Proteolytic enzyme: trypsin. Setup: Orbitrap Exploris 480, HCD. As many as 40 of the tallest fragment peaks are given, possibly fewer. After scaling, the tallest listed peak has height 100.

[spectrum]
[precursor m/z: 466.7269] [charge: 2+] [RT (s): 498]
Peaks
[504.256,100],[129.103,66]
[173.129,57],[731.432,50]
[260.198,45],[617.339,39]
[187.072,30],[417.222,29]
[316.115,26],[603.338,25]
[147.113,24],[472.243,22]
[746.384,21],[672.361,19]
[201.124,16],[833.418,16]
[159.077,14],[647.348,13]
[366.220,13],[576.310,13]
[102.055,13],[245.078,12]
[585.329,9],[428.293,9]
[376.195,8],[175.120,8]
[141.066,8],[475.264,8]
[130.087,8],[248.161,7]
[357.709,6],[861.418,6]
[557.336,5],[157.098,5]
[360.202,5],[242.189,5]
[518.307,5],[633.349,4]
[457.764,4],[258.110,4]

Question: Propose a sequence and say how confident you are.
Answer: ADELSGGQR
Confidence in the match: firm, 99%

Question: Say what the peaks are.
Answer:
175.120	y1
360.202	y3
417.222	y4
504.256	y5
617.339	y6
746.384	y7
861.418	y8
187.072	b2
316.115	b3
159.077	a2
102.055	imm E

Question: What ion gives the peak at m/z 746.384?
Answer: m/z 746.384 is identified as y7, representing the last 7 residues (ELSGGQR), charge 1+.